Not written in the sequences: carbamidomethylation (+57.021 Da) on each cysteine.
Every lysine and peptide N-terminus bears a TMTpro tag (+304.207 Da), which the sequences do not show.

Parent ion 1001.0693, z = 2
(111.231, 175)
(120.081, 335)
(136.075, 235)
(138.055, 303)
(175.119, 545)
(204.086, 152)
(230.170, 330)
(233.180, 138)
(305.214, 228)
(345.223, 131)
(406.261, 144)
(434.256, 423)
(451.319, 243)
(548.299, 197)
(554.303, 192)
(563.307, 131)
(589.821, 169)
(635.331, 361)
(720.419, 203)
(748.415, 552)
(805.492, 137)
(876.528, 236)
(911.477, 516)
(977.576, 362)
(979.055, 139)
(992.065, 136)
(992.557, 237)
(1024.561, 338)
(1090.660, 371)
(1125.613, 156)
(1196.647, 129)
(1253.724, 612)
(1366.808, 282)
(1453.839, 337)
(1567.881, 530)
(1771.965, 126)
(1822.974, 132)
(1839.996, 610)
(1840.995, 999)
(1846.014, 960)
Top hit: ENSLYLTAFTVIGIR
Conf.: very high, 99%
Modified residues: only the fixed ones
Calculated monoisotopic mass: 2000.1267 Da
Precursor error: -1.3 ppm
Explained intensity: 62%
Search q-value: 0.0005
Protein match: Complement C5 (C5, P01031)
Protein positions: 1139-1153
Matched peaks:
1253.72 y11+
748.42 b4+
175.12 y1+
1567.88 y14+
911.48 b5+
434.26 b1+
1090.66 y10+
977.58 y9+
635.33 b3+
1024.56 b6+
1453.84 y13+
120.08 immonium F
1366.81 y12+
992.56 prec-NH3++
876.53 y8+
136.08 immonium Y
305.21 cleaved tag
720.42 a4+
548.30 b2+
1125.61 b7+
406.26 a1+
805.49 y7+
992.07 prec-H2O++
345.22 y3+
1196.65 b8+

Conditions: The sample analysed here came from Homo sapiens. Digestion protease: trypsin. The fragmentation method was HCD, and the measurements were made on Orbitrap Exploris 480.